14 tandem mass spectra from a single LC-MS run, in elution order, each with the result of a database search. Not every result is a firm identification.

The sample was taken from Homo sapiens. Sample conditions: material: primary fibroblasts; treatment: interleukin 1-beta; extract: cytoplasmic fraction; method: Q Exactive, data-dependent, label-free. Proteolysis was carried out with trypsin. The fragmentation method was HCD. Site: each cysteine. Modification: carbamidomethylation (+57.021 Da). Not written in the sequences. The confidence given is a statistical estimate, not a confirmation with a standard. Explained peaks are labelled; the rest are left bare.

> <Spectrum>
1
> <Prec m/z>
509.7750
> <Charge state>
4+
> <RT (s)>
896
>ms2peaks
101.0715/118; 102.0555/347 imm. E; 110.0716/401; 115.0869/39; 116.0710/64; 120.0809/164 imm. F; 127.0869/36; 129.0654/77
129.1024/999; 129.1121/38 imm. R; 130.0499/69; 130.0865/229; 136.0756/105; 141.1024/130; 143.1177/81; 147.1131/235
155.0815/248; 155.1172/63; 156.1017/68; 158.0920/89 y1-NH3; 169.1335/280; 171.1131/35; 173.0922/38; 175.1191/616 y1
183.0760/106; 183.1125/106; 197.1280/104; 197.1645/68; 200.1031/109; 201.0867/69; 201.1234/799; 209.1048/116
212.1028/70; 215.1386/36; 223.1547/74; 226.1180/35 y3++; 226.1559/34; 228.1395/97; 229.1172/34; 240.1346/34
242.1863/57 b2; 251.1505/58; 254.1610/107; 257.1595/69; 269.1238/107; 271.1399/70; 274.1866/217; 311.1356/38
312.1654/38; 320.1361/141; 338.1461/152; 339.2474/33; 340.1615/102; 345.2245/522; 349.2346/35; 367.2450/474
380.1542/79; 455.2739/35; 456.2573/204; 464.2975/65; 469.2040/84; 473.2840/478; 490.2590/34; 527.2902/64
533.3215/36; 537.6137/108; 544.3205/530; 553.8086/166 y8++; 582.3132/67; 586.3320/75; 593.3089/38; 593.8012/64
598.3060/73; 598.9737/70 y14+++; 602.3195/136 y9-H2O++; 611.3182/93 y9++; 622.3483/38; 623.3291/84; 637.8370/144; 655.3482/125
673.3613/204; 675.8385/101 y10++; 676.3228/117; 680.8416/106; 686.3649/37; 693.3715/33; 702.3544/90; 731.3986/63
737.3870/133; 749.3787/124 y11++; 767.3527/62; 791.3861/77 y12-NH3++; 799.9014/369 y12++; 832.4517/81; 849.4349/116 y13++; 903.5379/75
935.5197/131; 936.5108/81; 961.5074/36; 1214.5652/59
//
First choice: KLPVTFEDKKRENFER
ID confidence: fairly high
Competing matches: none
Formula: C91H146N26O27
Residues the ladder does not order: K1-L2, K9-N13, F14-E15

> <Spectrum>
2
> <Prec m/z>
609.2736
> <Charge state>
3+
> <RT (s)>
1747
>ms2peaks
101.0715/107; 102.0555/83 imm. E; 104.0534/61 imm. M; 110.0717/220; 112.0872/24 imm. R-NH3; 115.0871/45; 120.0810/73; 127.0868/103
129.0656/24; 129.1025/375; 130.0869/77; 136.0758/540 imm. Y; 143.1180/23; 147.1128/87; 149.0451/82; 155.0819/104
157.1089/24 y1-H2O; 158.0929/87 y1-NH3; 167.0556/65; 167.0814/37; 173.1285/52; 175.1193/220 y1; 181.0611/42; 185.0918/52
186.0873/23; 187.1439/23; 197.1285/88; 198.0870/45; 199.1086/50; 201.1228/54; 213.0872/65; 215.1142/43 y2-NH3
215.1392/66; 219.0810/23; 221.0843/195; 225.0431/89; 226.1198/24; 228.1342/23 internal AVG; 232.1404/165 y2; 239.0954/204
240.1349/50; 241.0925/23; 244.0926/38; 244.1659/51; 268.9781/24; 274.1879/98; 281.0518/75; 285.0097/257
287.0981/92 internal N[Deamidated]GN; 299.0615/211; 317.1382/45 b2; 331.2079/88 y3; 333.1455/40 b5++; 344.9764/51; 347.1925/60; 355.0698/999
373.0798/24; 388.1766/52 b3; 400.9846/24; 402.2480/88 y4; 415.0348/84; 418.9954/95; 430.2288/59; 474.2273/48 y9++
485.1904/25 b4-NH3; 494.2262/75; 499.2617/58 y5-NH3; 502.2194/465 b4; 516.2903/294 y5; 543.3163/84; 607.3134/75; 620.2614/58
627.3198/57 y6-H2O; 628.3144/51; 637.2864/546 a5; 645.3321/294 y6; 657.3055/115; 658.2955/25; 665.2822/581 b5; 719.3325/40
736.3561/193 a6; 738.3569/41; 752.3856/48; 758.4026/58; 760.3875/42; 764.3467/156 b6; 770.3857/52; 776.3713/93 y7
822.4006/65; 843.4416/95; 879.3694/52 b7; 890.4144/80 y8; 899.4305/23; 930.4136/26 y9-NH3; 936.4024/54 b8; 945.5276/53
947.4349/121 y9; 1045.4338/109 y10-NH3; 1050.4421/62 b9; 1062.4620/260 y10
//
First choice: RCANYVN[Deamidated]GNMENAVGR
ID confidence: high
Competing matches: none
Formula: C72H116N26O26S2
Residues the ladder does not order: R1-C2

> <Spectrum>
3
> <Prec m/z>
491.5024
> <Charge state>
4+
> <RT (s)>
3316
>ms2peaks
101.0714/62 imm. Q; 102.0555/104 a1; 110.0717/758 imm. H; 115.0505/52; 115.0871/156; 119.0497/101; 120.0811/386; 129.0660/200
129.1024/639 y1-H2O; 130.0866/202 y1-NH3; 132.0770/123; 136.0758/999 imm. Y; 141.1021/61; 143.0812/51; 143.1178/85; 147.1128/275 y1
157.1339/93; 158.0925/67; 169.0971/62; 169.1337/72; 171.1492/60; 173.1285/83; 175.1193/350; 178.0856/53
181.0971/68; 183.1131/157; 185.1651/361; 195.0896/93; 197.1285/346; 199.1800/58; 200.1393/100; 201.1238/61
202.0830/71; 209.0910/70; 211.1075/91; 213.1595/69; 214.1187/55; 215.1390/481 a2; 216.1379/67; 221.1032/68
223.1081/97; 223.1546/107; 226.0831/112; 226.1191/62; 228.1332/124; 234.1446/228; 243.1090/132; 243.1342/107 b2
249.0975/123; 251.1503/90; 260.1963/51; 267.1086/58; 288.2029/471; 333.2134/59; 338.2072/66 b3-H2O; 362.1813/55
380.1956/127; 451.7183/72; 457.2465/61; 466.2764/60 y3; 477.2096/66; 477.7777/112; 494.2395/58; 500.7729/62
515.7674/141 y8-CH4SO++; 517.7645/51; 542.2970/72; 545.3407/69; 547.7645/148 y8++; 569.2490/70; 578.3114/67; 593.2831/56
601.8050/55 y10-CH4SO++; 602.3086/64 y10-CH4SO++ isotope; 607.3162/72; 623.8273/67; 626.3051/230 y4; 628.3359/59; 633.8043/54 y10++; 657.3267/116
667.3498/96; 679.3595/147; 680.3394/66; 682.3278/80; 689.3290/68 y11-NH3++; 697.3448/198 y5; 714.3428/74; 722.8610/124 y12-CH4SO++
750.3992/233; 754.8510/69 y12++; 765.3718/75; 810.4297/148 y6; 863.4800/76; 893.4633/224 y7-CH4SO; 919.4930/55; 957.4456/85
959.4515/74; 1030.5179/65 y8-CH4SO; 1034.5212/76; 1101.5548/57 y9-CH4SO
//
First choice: EILVNQTAHM[Oxidation]LACYRK
ID confidence: high
Competing matches: none
Formula: C84H139N25O25S2
Residues the ladder does not order: E1-I2, L3-V4, N5-Q6, T7-A8, H9-M10, Y14-R15

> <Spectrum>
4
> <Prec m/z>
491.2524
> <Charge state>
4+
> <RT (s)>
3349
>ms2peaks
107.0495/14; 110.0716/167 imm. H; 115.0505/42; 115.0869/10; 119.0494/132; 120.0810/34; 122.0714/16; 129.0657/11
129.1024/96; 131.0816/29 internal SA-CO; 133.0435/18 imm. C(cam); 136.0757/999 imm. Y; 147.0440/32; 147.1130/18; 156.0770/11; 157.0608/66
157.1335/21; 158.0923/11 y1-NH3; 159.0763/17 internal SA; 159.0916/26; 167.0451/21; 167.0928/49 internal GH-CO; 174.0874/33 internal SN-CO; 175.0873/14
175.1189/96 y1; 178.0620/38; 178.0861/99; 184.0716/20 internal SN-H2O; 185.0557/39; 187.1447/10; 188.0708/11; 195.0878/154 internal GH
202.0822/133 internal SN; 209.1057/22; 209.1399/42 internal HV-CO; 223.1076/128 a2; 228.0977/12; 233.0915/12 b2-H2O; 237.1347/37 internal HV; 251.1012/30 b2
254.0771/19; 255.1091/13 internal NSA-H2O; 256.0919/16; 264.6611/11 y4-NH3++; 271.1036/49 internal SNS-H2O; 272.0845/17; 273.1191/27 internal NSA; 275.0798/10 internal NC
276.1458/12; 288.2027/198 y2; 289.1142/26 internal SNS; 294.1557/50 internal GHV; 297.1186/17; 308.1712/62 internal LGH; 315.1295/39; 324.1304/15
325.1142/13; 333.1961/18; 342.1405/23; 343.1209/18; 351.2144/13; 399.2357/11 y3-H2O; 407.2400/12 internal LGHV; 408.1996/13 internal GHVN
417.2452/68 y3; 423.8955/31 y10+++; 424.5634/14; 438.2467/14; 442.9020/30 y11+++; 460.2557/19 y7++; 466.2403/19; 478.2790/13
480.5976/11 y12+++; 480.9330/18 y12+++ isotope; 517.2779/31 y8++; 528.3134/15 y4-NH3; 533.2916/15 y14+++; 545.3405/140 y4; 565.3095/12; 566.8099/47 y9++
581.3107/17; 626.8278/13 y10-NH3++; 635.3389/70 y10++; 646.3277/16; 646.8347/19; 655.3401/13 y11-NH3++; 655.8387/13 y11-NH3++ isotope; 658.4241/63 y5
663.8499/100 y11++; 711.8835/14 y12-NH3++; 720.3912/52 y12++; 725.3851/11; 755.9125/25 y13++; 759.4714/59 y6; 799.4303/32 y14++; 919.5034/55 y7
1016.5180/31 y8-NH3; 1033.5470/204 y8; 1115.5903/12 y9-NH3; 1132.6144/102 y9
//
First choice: YSNSALGHVNCTIKELR
ID confidence: high
Competing matches: none
Formula: C83H136N26O27S
Residues the ladder does not order: Y1-S2

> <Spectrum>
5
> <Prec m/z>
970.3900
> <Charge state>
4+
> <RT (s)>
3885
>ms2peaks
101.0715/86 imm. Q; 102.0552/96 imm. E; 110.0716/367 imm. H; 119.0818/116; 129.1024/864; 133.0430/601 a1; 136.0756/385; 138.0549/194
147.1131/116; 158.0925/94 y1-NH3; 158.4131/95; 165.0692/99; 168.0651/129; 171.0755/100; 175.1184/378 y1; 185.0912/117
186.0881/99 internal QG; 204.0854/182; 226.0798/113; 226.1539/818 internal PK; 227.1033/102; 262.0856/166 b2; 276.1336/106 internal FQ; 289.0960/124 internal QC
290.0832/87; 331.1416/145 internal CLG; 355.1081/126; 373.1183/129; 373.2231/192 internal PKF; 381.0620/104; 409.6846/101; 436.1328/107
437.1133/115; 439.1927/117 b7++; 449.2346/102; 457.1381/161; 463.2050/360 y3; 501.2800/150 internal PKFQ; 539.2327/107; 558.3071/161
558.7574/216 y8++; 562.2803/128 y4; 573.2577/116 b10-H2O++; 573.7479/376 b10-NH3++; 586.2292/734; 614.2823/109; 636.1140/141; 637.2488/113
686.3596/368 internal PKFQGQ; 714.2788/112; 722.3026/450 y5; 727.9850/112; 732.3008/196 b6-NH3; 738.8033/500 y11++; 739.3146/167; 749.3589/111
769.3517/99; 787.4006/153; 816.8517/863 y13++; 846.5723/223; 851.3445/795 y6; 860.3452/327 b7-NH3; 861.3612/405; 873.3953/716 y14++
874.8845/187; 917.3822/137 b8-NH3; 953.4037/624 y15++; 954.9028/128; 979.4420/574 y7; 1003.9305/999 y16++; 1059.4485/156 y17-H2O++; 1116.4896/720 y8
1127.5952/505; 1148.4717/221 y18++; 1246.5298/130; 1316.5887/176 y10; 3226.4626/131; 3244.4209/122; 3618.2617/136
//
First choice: CTDPKFQGQTCEMCQ[Deamidated]TCLGVCAEHKECVQCR
ID confidence: medium
Competing matches: CTDPKFQGQTCEMCQTCLGVCAEHKECVQCR as its M+1 isotope (very low); CTDPKFQGQ[Deamidated]TCEMCQTCLGVCAEHKECVQCR (very low)

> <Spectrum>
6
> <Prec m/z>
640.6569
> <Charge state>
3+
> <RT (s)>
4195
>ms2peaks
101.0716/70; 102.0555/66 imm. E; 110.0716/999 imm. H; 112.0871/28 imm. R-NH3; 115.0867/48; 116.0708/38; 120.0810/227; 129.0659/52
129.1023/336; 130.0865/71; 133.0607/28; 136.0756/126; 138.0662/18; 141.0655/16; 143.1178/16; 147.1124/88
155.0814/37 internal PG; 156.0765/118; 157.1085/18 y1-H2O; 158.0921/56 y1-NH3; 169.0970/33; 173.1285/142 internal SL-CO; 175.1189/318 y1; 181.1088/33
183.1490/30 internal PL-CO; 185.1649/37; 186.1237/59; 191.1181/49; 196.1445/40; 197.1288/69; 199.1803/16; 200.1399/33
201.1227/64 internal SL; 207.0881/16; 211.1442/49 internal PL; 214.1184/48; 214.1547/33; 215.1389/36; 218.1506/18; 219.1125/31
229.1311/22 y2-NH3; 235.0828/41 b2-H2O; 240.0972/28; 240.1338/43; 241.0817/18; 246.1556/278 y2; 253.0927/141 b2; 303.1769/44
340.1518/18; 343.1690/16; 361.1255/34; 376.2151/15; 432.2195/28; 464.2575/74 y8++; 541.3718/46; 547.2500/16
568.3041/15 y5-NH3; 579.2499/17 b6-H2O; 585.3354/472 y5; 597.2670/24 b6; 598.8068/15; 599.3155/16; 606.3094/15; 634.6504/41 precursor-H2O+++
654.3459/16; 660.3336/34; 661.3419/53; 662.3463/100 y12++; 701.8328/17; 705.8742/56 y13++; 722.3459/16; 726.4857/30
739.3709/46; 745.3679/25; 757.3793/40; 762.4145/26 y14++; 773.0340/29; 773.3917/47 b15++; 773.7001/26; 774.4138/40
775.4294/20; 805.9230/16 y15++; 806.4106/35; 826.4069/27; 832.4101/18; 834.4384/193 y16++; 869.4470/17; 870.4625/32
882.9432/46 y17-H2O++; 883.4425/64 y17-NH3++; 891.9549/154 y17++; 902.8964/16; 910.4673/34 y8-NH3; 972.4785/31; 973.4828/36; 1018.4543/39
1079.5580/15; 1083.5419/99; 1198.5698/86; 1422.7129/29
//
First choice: HN[Deamidated]GSLSPGLEARDPLEAR
ID confidence: high
Competing matches: none
Formula: C80H130N26O29
Residues the ladder does not order: P7-E10, A11-D13, P14-L15

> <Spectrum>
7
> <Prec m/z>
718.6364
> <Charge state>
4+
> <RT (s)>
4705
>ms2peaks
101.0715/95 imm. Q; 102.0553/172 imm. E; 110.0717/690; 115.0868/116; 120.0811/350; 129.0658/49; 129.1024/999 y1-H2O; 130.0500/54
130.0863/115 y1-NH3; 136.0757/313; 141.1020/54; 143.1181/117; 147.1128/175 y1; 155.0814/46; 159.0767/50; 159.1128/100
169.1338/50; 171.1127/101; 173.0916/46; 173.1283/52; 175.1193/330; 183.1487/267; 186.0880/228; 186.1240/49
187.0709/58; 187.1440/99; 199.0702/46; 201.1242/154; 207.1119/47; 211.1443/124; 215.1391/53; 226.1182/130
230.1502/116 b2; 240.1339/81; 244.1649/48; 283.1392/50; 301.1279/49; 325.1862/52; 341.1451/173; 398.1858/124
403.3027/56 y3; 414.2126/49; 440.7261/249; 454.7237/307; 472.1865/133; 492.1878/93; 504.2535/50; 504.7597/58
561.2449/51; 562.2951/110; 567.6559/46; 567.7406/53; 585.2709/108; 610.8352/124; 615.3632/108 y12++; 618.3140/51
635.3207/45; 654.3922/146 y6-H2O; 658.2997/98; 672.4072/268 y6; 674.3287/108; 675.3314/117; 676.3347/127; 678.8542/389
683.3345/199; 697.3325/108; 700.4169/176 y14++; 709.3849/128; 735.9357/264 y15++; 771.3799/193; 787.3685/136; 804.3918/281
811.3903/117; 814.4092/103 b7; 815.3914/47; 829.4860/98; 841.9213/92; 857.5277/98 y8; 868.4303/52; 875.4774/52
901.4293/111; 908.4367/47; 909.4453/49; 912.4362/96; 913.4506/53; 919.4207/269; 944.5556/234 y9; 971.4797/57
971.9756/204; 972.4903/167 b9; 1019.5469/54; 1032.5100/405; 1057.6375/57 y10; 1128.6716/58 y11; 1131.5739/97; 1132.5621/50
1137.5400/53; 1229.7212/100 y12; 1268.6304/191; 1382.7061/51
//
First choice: TKPQDMISAGGESVAGITAISGKPGDKKK
ID confidence: high
Competing matches: none
Formula: C122H211N35O42S
Residues the ladder does not order: T1-K2, P3-I7, S8-A9, G10-V14, G16-I17, G22-K23, P24-D26

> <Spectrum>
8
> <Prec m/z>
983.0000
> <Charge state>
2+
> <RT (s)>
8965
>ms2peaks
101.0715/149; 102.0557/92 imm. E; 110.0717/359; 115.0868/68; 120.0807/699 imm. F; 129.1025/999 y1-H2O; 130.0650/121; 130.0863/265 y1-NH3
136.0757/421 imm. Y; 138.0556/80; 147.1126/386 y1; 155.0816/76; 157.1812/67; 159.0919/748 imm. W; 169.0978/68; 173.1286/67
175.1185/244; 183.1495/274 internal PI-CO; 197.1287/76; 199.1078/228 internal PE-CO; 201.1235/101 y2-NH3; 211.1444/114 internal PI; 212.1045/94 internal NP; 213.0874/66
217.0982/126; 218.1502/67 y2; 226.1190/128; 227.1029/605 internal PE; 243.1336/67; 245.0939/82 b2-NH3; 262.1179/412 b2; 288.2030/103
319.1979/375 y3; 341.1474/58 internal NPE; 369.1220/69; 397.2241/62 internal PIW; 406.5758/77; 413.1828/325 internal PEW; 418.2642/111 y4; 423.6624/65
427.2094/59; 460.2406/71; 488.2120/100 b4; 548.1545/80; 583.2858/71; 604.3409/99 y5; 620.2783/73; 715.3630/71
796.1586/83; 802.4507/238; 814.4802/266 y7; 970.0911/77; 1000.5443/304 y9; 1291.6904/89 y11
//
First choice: FNPEWYKGEPIWVTAK
ID confidence: high
Competing matches: none
Formula: C96H133N21O24
Residues the ladder does not order: F1-N2, P3-E4, Y6-K7, G8-E9, P10-I11

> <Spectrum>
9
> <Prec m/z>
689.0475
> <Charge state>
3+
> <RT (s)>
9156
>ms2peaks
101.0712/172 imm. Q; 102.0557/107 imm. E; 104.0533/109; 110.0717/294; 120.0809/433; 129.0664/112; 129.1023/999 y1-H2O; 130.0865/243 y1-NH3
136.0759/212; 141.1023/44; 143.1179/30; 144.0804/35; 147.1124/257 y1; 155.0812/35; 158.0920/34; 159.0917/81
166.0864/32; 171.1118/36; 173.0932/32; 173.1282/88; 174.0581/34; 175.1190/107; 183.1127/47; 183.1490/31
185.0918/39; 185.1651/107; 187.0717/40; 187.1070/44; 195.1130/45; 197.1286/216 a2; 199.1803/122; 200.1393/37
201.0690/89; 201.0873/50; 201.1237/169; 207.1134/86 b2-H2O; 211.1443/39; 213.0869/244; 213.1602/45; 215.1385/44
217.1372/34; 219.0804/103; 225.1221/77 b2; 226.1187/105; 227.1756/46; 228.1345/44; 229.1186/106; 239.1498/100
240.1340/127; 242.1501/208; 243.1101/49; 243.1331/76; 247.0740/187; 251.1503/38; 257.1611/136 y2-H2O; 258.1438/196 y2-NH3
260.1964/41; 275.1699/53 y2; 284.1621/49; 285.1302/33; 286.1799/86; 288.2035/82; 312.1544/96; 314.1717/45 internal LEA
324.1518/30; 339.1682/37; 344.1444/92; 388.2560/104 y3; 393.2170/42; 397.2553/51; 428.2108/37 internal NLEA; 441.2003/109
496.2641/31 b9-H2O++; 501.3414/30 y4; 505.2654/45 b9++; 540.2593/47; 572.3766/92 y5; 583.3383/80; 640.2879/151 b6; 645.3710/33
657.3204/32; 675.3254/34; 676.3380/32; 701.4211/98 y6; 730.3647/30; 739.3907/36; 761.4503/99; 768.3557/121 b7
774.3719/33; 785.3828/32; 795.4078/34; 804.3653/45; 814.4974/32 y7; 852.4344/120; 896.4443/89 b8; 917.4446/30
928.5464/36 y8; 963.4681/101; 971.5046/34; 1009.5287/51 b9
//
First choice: [Gln->pyro-Glu]-QIGDKDQKIQNLEALLQK
ID confidence: high
Competing matches: none
Formula: C90H153N25O30
Residues the ladder does not order: Q1-I2, G3-D6

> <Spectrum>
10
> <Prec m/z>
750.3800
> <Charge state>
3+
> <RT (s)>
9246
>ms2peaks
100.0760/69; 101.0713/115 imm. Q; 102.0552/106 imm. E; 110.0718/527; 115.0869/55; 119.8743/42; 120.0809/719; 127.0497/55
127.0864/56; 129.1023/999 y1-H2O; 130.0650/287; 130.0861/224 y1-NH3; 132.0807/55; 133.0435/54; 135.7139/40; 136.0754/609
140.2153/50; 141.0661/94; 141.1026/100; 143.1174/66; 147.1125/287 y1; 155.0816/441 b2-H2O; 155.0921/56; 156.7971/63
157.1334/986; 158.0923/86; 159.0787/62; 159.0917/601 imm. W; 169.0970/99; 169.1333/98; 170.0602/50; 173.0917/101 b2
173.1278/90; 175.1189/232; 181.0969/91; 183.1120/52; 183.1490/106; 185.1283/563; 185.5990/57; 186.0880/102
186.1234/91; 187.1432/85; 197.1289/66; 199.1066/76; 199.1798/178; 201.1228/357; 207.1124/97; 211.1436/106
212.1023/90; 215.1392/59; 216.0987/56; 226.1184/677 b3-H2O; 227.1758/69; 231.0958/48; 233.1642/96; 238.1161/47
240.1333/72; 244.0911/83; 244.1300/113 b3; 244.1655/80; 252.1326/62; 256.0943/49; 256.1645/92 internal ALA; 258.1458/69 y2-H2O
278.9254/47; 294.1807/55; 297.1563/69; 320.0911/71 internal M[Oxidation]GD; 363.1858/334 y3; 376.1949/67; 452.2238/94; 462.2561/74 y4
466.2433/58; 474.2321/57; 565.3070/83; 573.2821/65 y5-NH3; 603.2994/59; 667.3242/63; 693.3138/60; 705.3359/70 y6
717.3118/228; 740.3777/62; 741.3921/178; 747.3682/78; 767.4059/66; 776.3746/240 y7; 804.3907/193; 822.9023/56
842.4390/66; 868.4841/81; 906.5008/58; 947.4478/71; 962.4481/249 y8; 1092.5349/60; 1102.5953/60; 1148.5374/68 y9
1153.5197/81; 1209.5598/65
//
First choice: ATALAIM[Oxidation]GDKLWWADQVSEK
ID confidence: fairly high
Competing matches: none
Formula: C101H157N25O31S
Residues the ladder does not order: A1-T2, L4-L11, D15-Q16, S18-E19

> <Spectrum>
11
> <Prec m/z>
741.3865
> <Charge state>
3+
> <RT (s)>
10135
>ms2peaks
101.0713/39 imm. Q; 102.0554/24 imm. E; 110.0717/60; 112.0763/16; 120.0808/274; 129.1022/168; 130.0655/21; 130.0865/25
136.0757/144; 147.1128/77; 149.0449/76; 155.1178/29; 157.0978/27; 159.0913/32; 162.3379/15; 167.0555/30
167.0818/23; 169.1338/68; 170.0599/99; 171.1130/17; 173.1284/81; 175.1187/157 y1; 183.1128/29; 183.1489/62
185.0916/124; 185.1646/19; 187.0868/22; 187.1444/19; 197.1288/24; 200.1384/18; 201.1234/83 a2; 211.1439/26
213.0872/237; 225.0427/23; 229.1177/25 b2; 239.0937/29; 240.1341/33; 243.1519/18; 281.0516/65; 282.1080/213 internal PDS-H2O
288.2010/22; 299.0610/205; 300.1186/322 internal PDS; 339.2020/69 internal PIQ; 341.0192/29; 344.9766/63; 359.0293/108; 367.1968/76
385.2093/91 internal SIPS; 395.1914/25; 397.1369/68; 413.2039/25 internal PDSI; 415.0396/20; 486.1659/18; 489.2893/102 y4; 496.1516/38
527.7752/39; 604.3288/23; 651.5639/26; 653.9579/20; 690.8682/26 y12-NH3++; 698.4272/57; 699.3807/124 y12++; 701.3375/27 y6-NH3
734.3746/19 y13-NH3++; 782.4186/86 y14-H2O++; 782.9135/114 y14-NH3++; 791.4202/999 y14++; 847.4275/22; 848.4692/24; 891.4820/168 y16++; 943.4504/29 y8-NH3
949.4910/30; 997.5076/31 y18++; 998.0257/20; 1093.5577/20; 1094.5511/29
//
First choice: LDPDSIPSPIQVIENDRASR
ID confidence: fairly high
Competing matches: none
Formula: C94H156N28O34
Residues the ladder does not order: L1-D2, P3-D4, S5-I6, P7-S8, P9-D16, R17-S19

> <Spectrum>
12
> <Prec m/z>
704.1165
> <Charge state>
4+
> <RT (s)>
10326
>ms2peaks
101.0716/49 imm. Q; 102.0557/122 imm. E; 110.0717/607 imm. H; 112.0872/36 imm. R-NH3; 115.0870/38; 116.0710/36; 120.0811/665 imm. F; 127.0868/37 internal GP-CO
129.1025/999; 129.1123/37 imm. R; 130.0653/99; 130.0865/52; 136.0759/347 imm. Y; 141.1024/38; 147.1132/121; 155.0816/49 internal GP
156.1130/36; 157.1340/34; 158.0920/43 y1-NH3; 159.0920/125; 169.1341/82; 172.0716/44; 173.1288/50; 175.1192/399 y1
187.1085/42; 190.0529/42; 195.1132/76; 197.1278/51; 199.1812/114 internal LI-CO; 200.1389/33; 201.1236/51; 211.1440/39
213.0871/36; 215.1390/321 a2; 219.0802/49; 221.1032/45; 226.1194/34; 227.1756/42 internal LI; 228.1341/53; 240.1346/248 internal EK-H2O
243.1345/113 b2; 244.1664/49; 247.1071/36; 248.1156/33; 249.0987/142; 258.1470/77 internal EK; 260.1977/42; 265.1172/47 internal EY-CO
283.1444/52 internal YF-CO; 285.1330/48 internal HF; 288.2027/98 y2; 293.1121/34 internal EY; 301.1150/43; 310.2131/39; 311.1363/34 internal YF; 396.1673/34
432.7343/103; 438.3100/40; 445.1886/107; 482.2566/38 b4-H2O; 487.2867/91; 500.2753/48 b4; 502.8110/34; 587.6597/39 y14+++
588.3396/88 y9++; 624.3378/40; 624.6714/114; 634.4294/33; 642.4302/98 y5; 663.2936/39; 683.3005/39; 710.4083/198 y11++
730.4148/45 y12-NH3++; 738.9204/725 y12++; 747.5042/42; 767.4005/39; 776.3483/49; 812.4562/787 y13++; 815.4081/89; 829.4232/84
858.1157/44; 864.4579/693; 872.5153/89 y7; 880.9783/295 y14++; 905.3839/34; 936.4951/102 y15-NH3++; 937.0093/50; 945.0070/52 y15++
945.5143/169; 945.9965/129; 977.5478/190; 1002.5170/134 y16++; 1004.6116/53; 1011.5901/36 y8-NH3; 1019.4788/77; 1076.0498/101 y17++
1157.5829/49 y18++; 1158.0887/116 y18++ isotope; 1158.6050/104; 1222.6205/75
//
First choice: LEKEYFDQHFGPFFRTEQLIIR
ID confidence: high
Competing matches: none
Formula: C133H193N33O35
Residues the ladder does not order: L1-E2, K3-E4, P12-F13, F14-R15, T16-E17, Q18-I20

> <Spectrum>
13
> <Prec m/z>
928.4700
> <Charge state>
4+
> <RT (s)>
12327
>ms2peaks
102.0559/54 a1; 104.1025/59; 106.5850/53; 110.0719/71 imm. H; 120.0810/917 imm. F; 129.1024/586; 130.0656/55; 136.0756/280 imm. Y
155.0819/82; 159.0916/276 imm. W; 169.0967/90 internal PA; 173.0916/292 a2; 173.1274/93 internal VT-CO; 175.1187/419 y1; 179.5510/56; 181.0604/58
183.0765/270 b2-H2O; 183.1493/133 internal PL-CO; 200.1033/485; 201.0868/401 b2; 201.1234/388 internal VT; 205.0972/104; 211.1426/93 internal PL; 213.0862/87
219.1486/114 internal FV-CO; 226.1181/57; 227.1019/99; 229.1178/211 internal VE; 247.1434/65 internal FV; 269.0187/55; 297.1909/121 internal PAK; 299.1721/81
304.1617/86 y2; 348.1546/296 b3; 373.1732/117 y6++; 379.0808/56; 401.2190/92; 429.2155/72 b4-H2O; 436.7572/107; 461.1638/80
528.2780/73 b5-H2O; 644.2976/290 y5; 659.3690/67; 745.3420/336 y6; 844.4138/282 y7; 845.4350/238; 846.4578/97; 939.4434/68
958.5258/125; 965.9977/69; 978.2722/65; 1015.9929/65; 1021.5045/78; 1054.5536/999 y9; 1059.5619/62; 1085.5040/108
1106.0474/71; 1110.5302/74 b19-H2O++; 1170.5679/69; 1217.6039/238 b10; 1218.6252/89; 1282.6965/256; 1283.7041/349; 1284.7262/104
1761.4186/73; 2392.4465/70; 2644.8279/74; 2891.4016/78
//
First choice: EAFVVEEWVKETHADLWPAKQYPLVTPNEER
ID confidence: fairly high
Competing matches: none
Formula: C171H252N42O51
Residues the ladder does not order: E1-A2, V4-K10, E11-Y22, P23-L24, P27-E29

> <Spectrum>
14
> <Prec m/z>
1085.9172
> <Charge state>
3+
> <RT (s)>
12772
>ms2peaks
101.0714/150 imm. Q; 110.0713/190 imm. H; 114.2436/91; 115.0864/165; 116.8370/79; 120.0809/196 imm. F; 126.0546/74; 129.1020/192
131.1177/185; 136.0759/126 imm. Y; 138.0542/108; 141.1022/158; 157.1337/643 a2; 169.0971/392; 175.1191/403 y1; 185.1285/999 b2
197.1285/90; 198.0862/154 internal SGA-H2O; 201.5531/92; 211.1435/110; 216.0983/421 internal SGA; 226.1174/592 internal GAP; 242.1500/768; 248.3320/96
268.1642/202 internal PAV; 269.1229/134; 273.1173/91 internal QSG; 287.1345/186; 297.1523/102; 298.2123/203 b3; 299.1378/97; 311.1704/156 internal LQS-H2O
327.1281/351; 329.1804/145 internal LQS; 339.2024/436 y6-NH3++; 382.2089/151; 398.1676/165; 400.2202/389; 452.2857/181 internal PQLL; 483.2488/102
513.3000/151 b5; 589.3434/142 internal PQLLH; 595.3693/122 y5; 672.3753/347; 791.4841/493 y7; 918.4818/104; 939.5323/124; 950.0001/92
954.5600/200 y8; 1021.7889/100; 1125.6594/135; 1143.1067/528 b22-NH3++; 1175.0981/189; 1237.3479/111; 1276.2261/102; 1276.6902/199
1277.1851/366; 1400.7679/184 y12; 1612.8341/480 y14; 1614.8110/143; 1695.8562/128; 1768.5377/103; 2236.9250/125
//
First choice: ALLQSGAPAVPQLLHM[Oxidation]PDFEGLYPVHLAVR
ID confidence: fairly high
Competing matches: none
Formula: C150H235N39O40S
Residues the ladder does not order: A1-L2, Q4-S5, G6-M16, P17-D18, F19-L22, P24-V25, H26-V29